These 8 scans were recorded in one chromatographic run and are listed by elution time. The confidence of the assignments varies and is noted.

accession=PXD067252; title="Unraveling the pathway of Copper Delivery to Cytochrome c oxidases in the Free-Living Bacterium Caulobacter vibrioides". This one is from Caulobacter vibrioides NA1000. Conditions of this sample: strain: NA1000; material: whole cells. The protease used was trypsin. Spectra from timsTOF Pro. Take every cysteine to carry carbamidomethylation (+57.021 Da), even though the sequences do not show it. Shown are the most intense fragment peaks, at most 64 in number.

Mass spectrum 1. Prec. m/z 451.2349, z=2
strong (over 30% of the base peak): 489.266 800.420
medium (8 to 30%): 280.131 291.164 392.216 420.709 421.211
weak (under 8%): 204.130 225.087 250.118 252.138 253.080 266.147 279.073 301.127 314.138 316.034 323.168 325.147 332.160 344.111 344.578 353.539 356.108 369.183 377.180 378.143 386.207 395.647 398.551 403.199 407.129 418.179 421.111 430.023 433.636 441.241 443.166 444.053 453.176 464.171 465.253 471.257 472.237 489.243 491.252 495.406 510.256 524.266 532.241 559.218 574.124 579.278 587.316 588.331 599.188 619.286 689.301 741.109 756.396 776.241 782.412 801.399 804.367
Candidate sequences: {"TQ[Ammonia-loss]TVPTSGK": "fair"}
Fragment ions:
204.13,y2
291.16,y3
392.22,y4
489.27,y5
588.33,y6
800.42,y8
314.14,b3
510.26,b5
471.26,y5-H2O
472.24,y5-NH3
782.41,y8-H2O

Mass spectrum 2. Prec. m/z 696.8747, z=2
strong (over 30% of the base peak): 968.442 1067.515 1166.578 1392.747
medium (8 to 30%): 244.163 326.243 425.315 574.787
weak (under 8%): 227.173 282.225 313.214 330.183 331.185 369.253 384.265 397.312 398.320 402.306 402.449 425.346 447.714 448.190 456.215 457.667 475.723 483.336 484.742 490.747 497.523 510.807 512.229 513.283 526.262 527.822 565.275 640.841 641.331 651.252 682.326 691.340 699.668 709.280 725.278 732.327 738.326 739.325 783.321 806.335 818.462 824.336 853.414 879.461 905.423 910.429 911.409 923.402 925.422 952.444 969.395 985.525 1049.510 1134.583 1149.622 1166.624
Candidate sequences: no peptide assigned

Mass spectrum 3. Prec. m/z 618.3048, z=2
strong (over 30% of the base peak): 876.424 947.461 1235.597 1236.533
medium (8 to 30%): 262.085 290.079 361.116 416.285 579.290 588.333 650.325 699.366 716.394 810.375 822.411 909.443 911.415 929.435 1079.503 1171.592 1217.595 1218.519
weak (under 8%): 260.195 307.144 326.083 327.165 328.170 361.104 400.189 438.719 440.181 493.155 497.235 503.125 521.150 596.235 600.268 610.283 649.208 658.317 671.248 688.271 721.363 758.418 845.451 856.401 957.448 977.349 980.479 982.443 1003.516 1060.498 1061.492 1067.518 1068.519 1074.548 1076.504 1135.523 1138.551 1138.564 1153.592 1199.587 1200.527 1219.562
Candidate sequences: {"PASASTAAGLM[Oxidation]SR": "good"}
Matched intensity: 28%
Bonds covered: 9 of 12
Protein match: 2-oxoglutarate dehydrogenase E1 component (sucA, A0A0H3C4B5)
Order taken from the database: G9-S12
Fragment ions:
579.29,y5
650.33,y6
721.36,y7
822.41,y8
909.44,y9
980.48,y10
1067.52,y11
1138.55,y12
327.17,b4
1061.49,b12
758.42,y8-CH4SO
1003.52,y11-CH4SO
1074.55,y12-CH4SO
497.24,b6-H2O
1235.60,precursor

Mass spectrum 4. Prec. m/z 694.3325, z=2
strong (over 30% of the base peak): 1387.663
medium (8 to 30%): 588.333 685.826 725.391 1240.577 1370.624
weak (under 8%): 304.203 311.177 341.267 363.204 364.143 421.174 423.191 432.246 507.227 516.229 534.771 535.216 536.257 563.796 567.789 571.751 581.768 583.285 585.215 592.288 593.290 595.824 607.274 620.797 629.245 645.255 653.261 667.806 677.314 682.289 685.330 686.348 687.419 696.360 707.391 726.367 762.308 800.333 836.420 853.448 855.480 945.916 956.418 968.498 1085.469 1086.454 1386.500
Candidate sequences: {"FGDTNQHGVEGVK": "firm"}
Matched intensity: 77%
Bonds covered: 10 of 12
Protein match: methylmalonate-semialdehyde dehydrogenase (CoA acylating) (CCNA_02357, A0A0H3CA89)
Order taken from the database: G8-V9, V12-K13
Fragment ions:
432.25,y4
588.33,y6
725.39,y7
363.20,y7²⁺
853.45,y8
534.77,y10²⁺
592.29,y11²⁺
1240.58,y12
620.80,y12²⁺
421.17,b4
535.22,b5
800.33,b7
956.42,b9
1085.47,b10
571.75,b11²⁺
707.39,y7-H2O
836.42,y8-NH3
583.29,y11-H2O²⁺
645.26,b6-H2O
685.33,precursor-H2O²⁺
685.83,precursor-NH3²⁺
1387.66,precursor

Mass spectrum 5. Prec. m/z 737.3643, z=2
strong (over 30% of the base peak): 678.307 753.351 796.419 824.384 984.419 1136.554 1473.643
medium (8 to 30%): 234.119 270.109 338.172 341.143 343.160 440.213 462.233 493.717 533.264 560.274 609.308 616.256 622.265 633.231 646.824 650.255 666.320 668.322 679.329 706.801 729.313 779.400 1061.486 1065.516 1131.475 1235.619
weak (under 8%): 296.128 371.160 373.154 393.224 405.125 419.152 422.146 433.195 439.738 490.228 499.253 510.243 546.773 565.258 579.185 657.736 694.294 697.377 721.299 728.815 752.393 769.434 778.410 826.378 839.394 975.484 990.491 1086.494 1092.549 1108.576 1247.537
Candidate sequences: {"KPSADPTVPDGAVGY": "good"}
Matched intensity: 45%
Bonds covered: 6 of 14
Protein match: Probable cytosol aminopeptidase (pepA, Q9A7M9)
Order taken from the database: K1-D5, P6-V8, P9-G11
Fragment ions:
338.17,y3
678.31,y7
975.48,y10
499.25,b5
796.42,b8
1065.52,b11
533.26,b11²⁺
1136.55,b12
1235.62,b13
646.82,b14²⁺
679.33,b7-H2O
778.41,b8-H2O
779.40,b8-NH3
990.49,b10-H2O
560.27,b12-NH3²⁺
609.31,b13-H2O²⁺
270.11,PDG internal
341.14,PDGA internal
343.16,DGAV internal
440.21,PDGAV internal

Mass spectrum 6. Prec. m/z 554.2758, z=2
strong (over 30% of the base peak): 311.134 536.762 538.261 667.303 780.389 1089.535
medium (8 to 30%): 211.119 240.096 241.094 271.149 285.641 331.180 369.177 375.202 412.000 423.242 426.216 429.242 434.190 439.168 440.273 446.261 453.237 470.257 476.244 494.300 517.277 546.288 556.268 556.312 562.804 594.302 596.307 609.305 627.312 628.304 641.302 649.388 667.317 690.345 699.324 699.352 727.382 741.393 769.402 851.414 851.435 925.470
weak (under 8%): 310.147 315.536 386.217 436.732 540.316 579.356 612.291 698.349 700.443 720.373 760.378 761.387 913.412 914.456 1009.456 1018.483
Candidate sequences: {"QQAIEYEAR": "firm"}
Matched intensity: 29%
Bonds covered: 5 of 8
Protein match: Aspartyl/glutamyl-tRNA(Asn/Gln) amidotransferase subunit B (gatB, Q9A5L1)
Order taken from the database: E7-R9
Fragment ions:
375.20,y3
538.26,y4
667.30,y5
780.39,y6
851.44,y7
426.22,y7²⁺
240.10,b2-NH3
310.15,b3-H2O
311.13,b3-NH3

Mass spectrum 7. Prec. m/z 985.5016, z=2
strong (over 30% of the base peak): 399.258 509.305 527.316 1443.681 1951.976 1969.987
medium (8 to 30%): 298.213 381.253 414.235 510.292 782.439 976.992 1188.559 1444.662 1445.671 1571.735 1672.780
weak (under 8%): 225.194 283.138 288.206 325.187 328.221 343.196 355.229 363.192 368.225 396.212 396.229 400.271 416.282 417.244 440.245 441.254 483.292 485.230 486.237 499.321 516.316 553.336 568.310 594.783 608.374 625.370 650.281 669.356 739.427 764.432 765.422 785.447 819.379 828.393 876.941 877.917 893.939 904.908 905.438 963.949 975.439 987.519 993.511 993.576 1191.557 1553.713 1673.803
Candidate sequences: {"ALITQPGTPGEMEEVEIR": "good"}
Matched intensity: 73%
Bonds covered: 8 of 17
Protein match: 3-methylmercaptopropionyl-CoA ligase (CCNA_01382, A0A0H3C6D9)
Order taken from the database: A1-I3, P6-T8, P9-E11, M12-E14, I17-R18
Fragment ions:
288.21,y2
417.24,y3
516.32,y4
905.44,y7
1188.56,y10
594.78,y10²⁺
1443.68,y13
1571.74,y14
1672.78,y15
298.21,b3
399.26,b4
527.32,b5
782.44,b8
1553.71,y14-H2O
828.39,y15-NH3²⁺
381.25,b4-H2O
509.31,b5-H2O
510.29,b5-NH3
764.43,b8-H2O
765.42,b8-NH3
499.32,a5
976.99,precursor-NH3²⁺
1969.99,precursor
283.14,QPG internal
325.19,ITQ-H2O internal
328.22,LIT internal
343.20,ITQ internal

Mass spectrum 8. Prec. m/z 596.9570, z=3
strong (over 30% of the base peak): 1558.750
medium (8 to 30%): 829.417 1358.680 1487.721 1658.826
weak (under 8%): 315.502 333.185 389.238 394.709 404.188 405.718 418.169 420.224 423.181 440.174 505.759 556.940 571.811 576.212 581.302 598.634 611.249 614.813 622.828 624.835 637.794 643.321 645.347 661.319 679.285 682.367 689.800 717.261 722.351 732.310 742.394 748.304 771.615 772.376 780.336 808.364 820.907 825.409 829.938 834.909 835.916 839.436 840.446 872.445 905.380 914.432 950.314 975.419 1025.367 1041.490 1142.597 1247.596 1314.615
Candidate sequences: {"MVAEDTFRPPWFHR": "good"}
Matched intensity: 54%
Bonds covered: 6 of 13
Protein match: Homogentisate 1,2-dioxygenase (hmgA, B8H072)
Order taken from the database: D5-T6, F7-R8, P9-R14
Fragment ions:
839.44,y6
420.22,y6²⁺
1142.60,y8
571.81,y8²⁺
1358.68,y10
1487.72,y11
1558.75,y12
829.42,y13²⁺
820.91,y13-NH3²⁺